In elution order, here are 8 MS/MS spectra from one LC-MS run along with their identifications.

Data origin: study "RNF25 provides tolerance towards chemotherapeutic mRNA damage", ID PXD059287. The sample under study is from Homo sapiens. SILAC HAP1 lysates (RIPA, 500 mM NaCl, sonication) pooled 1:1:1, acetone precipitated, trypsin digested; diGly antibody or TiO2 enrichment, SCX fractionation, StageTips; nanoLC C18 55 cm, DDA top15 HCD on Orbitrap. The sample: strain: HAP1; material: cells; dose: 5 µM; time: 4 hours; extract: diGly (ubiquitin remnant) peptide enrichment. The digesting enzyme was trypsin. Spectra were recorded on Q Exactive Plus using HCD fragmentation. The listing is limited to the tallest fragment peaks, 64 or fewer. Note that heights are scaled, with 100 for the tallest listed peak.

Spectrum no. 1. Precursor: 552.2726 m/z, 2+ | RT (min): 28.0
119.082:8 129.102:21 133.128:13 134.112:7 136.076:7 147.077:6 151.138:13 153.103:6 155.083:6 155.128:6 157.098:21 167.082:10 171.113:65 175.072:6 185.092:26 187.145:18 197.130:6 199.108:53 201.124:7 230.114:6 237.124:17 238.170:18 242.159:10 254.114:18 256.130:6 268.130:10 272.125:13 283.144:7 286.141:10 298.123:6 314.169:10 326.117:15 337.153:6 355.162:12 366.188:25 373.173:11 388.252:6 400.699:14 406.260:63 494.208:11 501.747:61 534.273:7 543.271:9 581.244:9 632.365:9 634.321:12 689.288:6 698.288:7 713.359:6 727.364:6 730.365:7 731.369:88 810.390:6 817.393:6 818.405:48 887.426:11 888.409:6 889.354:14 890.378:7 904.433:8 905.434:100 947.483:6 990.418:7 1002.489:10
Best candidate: TPSSPC[+125.0477]PASK[+4.0251]
Est. probability: 90%
Peak identities:
119.082 8 unassigned
129.102 21 unassigned
133.128 13 y1-H2O
134.112 7 y1-NH3
136.076 7 unassigned
147.077 6 int. SS-CO
151.138 13 y1
153.103 6 unassigned
155.083 6 unassigned
155.128 6 unassigned
157.098 21 int. PS-CO
167.082 10 int. PS-H2O
171.113 65 a2
175.072 6 int. SS
185.092 26 int. PS
187.145 18 unassigned
197.130 6 unassigned
199.108 53 b2
201.124 7 unassigned
230.114 6 unassigned
237.124 17 unassigned
238.170 18 y2
242.159 10 unassigned
254.114 18 int. PSS-H2O
256.130 6 int. PAS
268.130 10 b3-H2O
272.125 13 int. PSS
283.144 7 unassigned
286.141 10 b3
298.123 6 int. PC[+125.0477]-CO
314.169 10 unassigned
326.117 15 int. PC[+125.0477]
337.153 6 unassigned
355.162 12 b4-H2O
366.188 25 y6++
373.173 11 b4
388.252 6 y4-H2O
400.699 14 y7-H2O++
406.260 63 y4
494.208 11 int. PC[+125.0477]PA
501.747 61 y9++
534.273 7 unassigned
543.271 9 parent-H2O++
581.244 9 unassigned
632.365 9 unassigned
634.321 12 y5
689.288 6 unassigned
698.288 7 b6
713.359 6 y6-H2O
727.364 6 unassigned
730.365 7 unassigned
731.369 88 y6
810.390 6 unassigned
817.393 6 unassigned
818.405 48 y7
887.426 11 y8-H2O
888.409 6 y8-NH3
889.354 14 unassigned
890.378 7 unassigned
904.433 8 unassigned
905.434 100 y8
947.483 6 unassigned
990.418 7 unassigned
1002.489 10 y9

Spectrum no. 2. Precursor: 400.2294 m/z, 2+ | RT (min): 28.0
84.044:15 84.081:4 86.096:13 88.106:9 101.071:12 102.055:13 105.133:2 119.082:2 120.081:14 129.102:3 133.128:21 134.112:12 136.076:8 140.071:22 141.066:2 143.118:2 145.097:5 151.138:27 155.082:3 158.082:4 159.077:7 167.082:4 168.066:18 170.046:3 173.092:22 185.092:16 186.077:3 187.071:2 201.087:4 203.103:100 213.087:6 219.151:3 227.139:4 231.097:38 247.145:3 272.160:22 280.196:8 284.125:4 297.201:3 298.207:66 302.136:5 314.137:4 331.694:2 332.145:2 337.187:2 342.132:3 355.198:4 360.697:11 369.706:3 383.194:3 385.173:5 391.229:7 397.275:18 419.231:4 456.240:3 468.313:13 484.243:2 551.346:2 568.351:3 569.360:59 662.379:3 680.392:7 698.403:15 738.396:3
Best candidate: TETAVFK(+4.03)
Est. probability: 99%
Modifications: a SILAC label on K7; Order not shown by the fragments: none
Peak identities:
84.044 15 immonium E-H2O
84.081 4 unassigned
86.096 13 unassigned
88.106 9 unassigned
101.071 12 unassigned
102.055 13 immonium E
105.133 2 unassigned
119.082 2 unassigned
120.081 14 immonium F
129.102 3 unassigned
133.128 21 y1-H2O
134.112 12 y1-NH3
136.076 8 unassigned
140.071 22 unassigned
141.066 2 unassigned
143.118 2 unassigned
145.097 5 int. TA-CO
151.138 27 y1
155.082 3 int. TA-H2O
158.082 4 unassigned
159.077 7 unassigned
167.082 4 unassigned
168.066 18 unassigned
170.046 3 unassigned
173.092 22 int. TA
185.092 16 unassigned
186.077 3 unassigned
187.071 2 unassigned
201.087 4 unassigned
203.103 100 a2
213.087 6 b2-H2O
219.151 3 int. VF-CO
227.139 4 unassigned
231.097 38 b2
247.145 3 int. VF
272.160 22 int. TAV
280.196 8 y2-H2O
284.125 4 int. ETA-H2O
297.201 3 unassigned
298.207 66 y2
302.136 5 int. ETA
314.137 4 b3-H2O
331.694 2 unassigned
332.145 2 b3
337.187 2 unassigned
342.132 3 unassigned
355.198 4 unassigned
360.697 11 unassigned
369.706 3 unassigned
383.194 3 unassigned
385.173 5 b4-H2O
391.229 7 unassigned
397.275 18 y3
419.231 4 int. TAVF
456.240 3 unassigned
468.313 13 y4
484.243 2 b5-H2O
551.346 2 y5-H2O
568.351 3 unassigned
569.360 59 y5
662.379 3 unassigned
680.392 7 y6-H2O
698.403 15 y6
738.396 3 unassigned

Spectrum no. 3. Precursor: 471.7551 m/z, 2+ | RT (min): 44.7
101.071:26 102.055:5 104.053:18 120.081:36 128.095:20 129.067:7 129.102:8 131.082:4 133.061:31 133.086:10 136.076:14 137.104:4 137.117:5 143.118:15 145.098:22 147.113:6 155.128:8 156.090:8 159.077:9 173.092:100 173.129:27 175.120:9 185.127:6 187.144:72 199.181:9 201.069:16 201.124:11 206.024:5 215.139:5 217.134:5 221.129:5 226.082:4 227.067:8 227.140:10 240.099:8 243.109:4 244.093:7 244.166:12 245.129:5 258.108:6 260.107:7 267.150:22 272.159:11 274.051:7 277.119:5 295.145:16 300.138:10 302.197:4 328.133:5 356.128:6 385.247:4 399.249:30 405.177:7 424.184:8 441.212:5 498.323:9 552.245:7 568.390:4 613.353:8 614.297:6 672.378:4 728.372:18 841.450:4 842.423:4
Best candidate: TIDDVPFK(+8.01)
Est. probability: 95%
Modifications: a heavy SILAC label on K8; Order not shown by the fragments: none
Peak identities:
101.071 26 unassigned
102.055 5 unassigned
104.053 18 unassigned
120.081 36 immonium F
128.095 20 unassigned
129.067 7 unassigned
129.102 8 unassigned
131.082 4 unassigned
133.061 31 unassigned
133.086 10 unassigned
136.076 14 unassigned
137.104 4 unassigned
137.117 5 y1-H2O
143.118 15 unassigned
145.098 22 unassigned
147.113 6 unassigned
155.128 8 y1
156.090 8 unassigned
159.077 9 unassigned
173.092 100 unassigned
173.129 27 unassigned
175.120 9 unassigned
185.127 6 unassigned
187.144 72 a2
199.181 9 unassigned
201.069 16 unassigned
201.124 11 unassigned
206.024 5 unassigned
215.139 5 b2
217.134 5 unassigned
221.129 5 unassigned
226.082 4 unassigned
227.067 8 unassigned
227.140 10 unassigned
240.099 8 unassigned
243.109 4 unassigned
244.093 7 unassigned
244.166 12 unassigned
245.129 5 unassigned
258.108 6 unassigned
260.107 7 unassigned
267.150 22 unassigned
272.159 11 unassigned
274.051 7 unassigned
277.119 5 unassigned
295.145 16 unassigned
300.138 10 unassigned
302.197 4 y2
328.133 5 unassigned
356.128 6 unassigned
385.247 4 unassigned
399.249 30 y3
405.177 7 unassigned
424.184 8 unassigned
441.212 5 unassigned
498.323 9 y4
552.245 7 unassigned
568.390 4 unassigned
613.353 8 y5
614.297 6 unassigned
672.378 4 unassigned
728.372 18 y6
841.450 4 y7
842.423 4 unassigned

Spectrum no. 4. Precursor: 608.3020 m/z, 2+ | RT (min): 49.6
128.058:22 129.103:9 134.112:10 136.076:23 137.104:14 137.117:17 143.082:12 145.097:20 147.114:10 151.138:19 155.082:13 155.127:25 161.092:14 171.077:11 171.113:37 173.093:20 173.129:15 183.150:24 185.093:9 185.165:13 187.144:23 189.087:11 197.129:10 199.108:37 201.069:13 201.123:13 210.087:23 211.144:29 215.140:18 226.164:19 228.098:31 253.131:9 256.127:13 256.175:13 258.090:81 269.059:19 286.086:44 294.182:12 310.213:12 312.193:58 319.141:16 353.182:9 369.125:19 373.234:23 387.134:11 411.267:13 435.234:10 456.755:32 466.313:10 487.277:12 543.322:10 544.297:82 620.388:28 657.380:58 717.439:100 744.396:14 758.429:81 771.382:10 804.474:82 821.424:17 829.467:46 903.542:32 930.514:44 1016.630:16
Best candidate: GC[+125.0477]TATLGNFAK[+8.0142]
Est. probability: 90%
Peak identities:
128.058 22 unassigned
129.103 9 unassigned
134.112 10 unassigned
136.076 23 unassigned
137.104 14 unassigned
137.117 17 y1-H2O
143.082 12 unassigned
145.097 20 unassigned
147.114 10 unassigned
151.138 19 unassigned
155.082 13 unassigned
155.127 25 y1
161.092 14 unassigned
171.077 11 unassigned
171.113 37 unassigned
173.093 20 unassigned
173.129 15 unassigned
183.150 24 unassigned
185.093 9 unassigned
185.165 13 unassigned
187.144 23 unassigned
189.087 11 unassigned
197.129 10 unassigned
199.108 37 unassigned
201.069 13 unassigned
201.123 13 unassigned
210.087 23 unassigned
211.144 29 unassigned
215.140 18 unassigned
226.164 19 y2
228.098 31 unassigned
253.131 9 unassigned
256.127 13 unassigned
256.175 13 unassigned
258.090 81 a2
269.059 19 unassigned
286.086 44 b2
294.182 12 unassigned
310.213 12 unassigned
312.193 58 unassigned
319.141 16 int. GNF
353.182 9 unassigned
369.125 19 b3-H2O
373.234 23 y3
387.134 11 b3
411.267 13 unassigned
435.234 10 unassigned
456.755 32 y9-H2O++
466.313 10 unassigned
487.277 12 y4
543.322 10 unassigned
544.297 82 y5
620.388 28 unassigned
657.380 58 y6
717.439 100 unassigned
744.396 14 unassigned
758.429 81 y7
771.382 10 unassigned
804.474 82 unassigned
821.424 17 unassigned
829.467 46 y8
903.542 32 unassigned
930.514 44 y9
1016.630 16 unassigned

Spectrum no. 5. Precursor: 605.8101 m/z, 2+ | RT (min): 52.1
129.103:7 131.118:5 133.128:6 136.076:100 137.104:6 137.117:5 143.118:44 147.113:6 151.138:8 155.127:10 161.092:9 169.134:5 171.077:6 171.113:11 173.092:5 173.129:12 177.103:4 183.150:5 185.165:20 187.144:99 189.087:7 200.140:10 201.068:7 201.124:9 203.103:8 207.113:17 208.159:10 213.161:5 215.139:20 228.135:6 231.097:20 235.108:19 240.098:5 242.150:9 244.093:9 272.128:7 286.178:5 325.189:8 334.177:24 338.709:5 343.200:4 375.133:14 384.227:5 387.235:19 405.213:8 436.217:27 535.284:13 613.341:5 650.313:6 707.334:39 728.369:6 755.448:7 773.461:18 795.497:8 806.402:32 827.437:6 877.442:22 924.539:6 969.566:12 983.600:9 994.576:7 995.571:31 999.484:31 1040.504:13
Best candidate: GIYAVGDVC[+125.0477]GK[+4.0251]
Est. probability: 90%
Peak identities:
129.103 7 unassigned
131.118 5 unassigned
133.128 6 y1-H2O
136.076 100 immonium Y
137.104 6 unassigned
137.117 5 unassigned
143.118 44 a2
147.113 6 unassigned
151.138 8 y1
155.127 10 unassigned
161.092 9 unassigned
169.134 5 unassigned
171.077 6 unassigned
171.113 11 b2
173.092 5 unassigned
173.129 12 unassigned
177.103 4 unassigned
183.150 5 unassigned
185.165 20 unassigned
187.144 99 unassigned
189.087 7 unassigned
200.140 10 unassigned
201.068 7 unassigned
201.124 9 unassigned
203.103 8 unassigned
207.113 17 unassigned
208.159 10 y2
213.161 5 unassigned
215.139 20 unassigned
228.135 6 int. AVG
231.097 20 unassigned
235.108 19 unassigned
240.098 5 unassigned
242.150 9 unassigned
244.093 9 unassigned
272.128 7 unassigned
286.178 5 unassigned
325.189 8 unassigned
334.177 24 b3
338.709 5 unassigned
343.200 4 unassigned
375.133 14 unassigned
384.227 5 unassigned
387.235 19 unassigned
405.213 8 b4
436.217 27 y3
535.284 13 y4
613.341 5 unassigned
650.313 6 y5
707.334 39 y6
728.369 6 unassigned
755.448 7 unassigned
773.461 18 unassigned
795.497 8 unassigned
806.402 32 y7
827.437 6 unassigned
877.442 22 y8
924.539 6 unassigned
969.566 12 unassigned
983.600 9 unassigned
994.576 7 unassigned
995.571 31 unassigned
999.484 31 unassigned
1040.504 13 y9

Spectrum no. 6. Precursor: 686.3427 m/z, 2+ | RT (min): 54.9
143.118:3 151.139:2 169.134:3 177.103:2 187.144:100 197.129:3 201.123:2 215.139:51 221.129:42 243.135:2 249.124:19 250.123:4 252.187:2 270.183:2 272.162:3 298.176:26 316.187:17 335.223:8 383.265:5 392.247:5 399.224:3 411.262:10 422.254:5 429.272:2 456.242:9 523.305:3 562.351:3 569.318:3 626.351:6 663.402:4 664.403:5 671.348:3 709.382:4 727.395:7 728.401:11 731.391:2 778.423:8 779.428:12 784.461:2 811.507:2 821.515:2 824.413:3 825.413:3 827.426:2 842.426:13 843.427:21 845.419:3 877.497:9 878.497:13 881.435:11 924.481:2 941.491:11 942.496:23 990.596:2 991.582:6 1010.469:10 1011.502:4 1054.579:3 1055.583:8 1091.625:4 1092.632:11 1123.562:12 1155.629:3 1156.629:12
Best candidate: TFLEGDWTSPSK(+4.03)
Est. probability: 99%
Modifications: a SILAC label on K12; Order not shown by the fragments: T1-F2, P10-S11
Peak identities:
143.118 3 unassigned
151.139 2 y1
169.134 3 unassigned
177.103 2 unassigned
187.144 100 unassigned
197.129 3 unassigned
201.123 2 unassigned
215.139 51 unassigned
221.129 42 a2
243.135 2 unassigned
249.124 19 b2
250.123 4 unassigned
252.187 2 unassigned
270.183 2 unassigned
272.162 3 unassigned
298.176 26 unassigned
316.187 17 unassigned
335.223 8 y3
383.265 5 unassigned
392.247 5 unassigned
399.224 3 unassigned
411.262 10 unassigned
422.254 5 y4
429.272 2 unassigned
456.242 9 unassigned
523.305 3 y5
562.351 3 unassigned
569.318 3 unassigned
626.351 6 unassigned
663.402 4 unassigned
664.403 5 unassigned
671.348 3 unassigned
709.382 4 y6
727.395 7 unassigned
728.401 11 unassigned
731.391 2 unassigned
778.423 8 unassigned
779.428 12 unassigned
784.461 2 unassigned
811.507 2 unassigned
821.515 2 unassigned
824.413 3 y7
825.413 3 unassigned
827.426 2 unassigned
842.426 13 unassigned
843.427 21 unassigned
845.419 3 unassigned
877.497 9 unassigned
878.497 13 unassigned
881.435 11 y8
924.481 2 unassigned
941.491 11 unassigned
942.496 23 unassigned
990.596 2 unassigned
991.582 6 unassigned
1010.469 10 y9
1011.502 4 unassigned
1054.579 3 unassigned
1055.583 8 unassigned
1091.625 4 unassigned
1092.632 11 unassigned
1123.562 12 y10
1155.629 3 unassigned
1156.629 12 unassigned

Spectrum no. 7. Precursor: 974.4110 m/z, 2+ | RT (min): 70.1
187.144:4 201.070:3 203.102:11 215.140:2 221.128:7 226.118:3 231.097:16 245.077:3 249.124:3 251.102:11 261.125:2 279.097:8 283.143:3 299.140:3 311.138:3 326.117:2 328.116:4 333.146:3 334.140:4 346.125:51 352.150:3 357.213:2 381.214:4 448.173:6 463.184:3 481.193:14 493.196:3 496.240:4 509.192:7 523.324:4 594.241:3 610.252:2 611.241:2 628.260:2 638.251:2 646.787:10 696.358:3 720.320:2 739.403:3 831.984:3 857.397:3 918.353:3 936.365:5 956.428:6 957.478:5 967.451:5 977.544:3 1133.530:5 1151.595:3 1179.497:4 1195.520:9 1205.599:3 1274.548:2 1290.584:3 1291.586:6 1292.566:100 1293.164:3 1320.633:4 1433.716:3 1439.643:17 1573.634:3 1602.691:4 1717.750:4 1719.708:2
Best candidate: TEDYFPC[+125.0477]C[+125.0477]SER[+10.0083]PQL
Est. probability: 90%
Peak identities:
187.144 4 unassigned
201.070 3 unassigned
203.102 11 a2
215.140 2 unassigned
221.128 7 unassigned
226.118 3 int. PQ
231.097 16 b2
245.077 3 int. ED
249.124 3 unassigned
251.102 11 int. DY-CO
261.125 2 unassigned
279.097 8 int. DY
283.143 3 int. YF-CO
299.140 3 unassigned
311.138 3 int. YF
326.117 2 int. PC[+125.0477]
328.116 4 b3-H2O
333.146 3 unassigned
334.140 4 unassigned
346.125 51 b3
352.150 3 unassigned
357.213 2 y3
381.214 4 unassigned
448.173 6 unassigned
463.184 3 unassigned
481.193 14 a4
493.196 3 unassigned
496.240 4 unassigned
509.192 7 b4
523.324 4 y4
594.241 3 unassigned
610.252 2 unassigned
611.241 2 unassigned
628.260 2 unassigned
638.251 2 b5-H2O
646.787 10 y9++
696.358 3 unassigned
720.320 2 y10++
739.403 3 y6
831.984 3 unassigned
857.397 3 unassigned
918.353 3 unassigned
936.365 5 int. PC[+125.0477]C[+125.0477]SER[+10.0083]
956.428 6 unassigned
957.478 5 unassigned
967.451 5 y7
977.544 3 unassigned
1133.530 5 unassigned
1151.595 3 unassigned
1179.497 4 unassigned
1195.520 9 y8
1205.599 3 unassigned
1274.548 2 y9-H2O
1290.584 3 unassigned
1291.586 6 unassigned
1292.566 100 y9
1293.164 3 unassigned
1320.633 4 unassigned
1433.716 3 unassigned
1439.643 17 y10
1573.634 3 unassigned
1602.691 4 y11
1717.750 4 y12
1719.708 2 unassigned

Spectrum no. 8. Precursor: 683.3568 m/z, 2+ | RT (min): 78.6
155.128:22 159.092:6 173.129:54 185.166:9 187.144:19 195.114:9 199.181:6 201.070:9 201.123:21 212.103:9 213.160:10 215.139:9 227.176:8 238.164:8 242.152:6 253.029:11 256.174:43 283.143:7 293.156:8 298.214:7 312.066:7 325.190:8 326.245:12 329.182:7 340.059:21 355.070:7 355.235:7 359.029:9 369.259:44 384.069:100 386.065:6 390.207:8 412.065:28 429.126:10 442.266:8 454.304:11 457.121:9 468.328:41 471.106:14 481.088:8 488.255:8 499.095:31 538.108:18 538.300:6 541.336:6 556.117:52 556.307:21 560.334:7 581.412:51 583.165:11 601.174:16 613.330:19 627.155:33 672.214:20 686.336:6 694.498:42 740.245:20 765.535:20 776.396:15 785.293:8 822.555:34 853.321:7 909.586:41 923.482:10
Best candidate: C[+125.0477]C[+125.0477]SGAIIVLTK[+8.0142]
Est. probability: 90%
Peak identities:
155.128 22 y1
159.092 6 unassigned
173.129 54 unassigned
185.166 9 unassigned
187.144 19 unassigned
195.114 9 unassigned
199.181 6 unassigned
201.070 9 a1
201.123 21 unassigned
212.103 9 unassigned
213.160 10 unassigned
215.139 9 unassigned
227.176 8 unassigned
238.164 8 y2-H2O
242.152 6 int. GAI
253.029 11 unassigned
256.174 43 y2
283.143 7 unassigned
293.156 8 unassigned
298.214 7 int. AII
312.066 7 unassigned
325.190 8 unassigned
326.245 12 int. IIV
329.182 7 int. SGAI
340.059 21 unassigned
355.070 7 unassigned
355.235 7 int. GAII
359.029 9 unassigned
369.259 44 y3
384.069 100 unassigned
386.065 6 unassigned
390.207 8 unassigned
412.065 28 unassigned
429.126 10 a2
442.266 8 unassigned
454.304 11 unassigned
457.121 9 b2
468.328 41 y4
471.106 14 unassigned
481.088 8 unassigned
488.255 8 unassigned
499.095 31 unassigned
538.108 18 unassigned
538.300 6 unassigned
541.336 6 unassigned
556.117 52 unassigned
556.307 21 unassigned
560.334 7 unassigned
581.412 51 y5
583.165 11 b4-H2O
601.174 16 b4
613.330 19 unassigned
627.155 33 unassigned
672.214 20 b5
686.336 6 unassigned
694.498 42 y6
740.245 20 unassigned
765.535 20 y7
776.396 15 unassigned
785.293 8 b6
822.555 34 y8
853.321 7 unassigned
909.586 41 y9
923.482 10 unassigned